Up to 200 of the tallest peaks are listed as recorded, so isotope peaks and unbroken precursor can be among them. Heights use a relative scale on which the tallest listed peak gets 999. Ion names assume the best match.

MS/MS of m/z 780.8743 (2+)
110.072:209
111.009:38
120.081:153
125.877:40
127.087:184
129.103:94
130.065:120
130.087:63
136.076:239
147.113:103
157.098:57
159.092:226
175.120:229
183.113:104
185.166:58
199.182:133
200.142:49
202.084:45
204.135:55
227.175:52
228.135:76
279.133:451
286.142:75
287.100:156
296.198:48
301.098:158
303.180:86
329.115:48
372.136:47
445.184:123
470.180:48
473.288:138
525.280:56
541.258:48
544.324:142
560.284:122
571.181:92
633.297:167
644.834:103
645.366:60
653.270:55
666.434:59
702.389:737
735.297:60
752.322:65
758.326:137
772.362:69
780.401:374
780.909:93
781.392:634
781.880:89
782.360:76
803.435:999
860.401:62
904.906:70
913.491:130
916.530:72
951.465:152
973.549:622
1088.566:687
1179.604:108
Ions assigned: 159.092 (imm. W) | 175.120 (y1) | 286.142 (internal DGL) | 287.100 (b3) | 303.180 (y2) | 473.288 (y4) | 544.324 (y5) | 571.181 (b5-NH3) | 645.366 (y6) | 702.389 (y7) | 758.326 (b7) | 772.362 (parent-NH3++) | 803.435 (y8) | 916.530 (y9) | 973.549 (y10) | 1088.566 (y11)
Potential peptides:
- GDNWDGLTGTAGLQR (99%)
Elemental formula: C65H101N21O24
Calculated mass: 1559.7328 Da
Precursor error: +0.8 ppm
Share of listed intensity explained: 46%
Cleavages seen: 11 of 14
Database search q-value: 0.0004
Protein match: Ribosome modulation factor (rmf, A0A241XUC5)
Position in protein: 49-63
Species: Pseudomonas aeruginosa
Neutral mass: 1559.734 Da
Order not fixed by the main ion series: G1-N3, G12-L13

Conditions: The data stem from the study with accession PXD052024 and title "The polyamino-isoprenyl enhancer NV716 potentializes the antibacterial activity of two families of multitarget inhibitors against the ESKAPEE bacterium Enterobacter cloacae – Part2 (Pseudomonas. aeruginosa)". The sample was prepared from Pseudomonas aeruginosa BWHPSA046. The sample: strain: PAO1; material: total cell lysate; extract: streptavidin enrichment of desthiobiotin-clicked proteins. Protein digestion was performed with trypsin. Instrument | Q Exactive Plus. These are deconvoluted peaks, so an ion of higher charge, the precursor included, can appear at its 1+ m/z.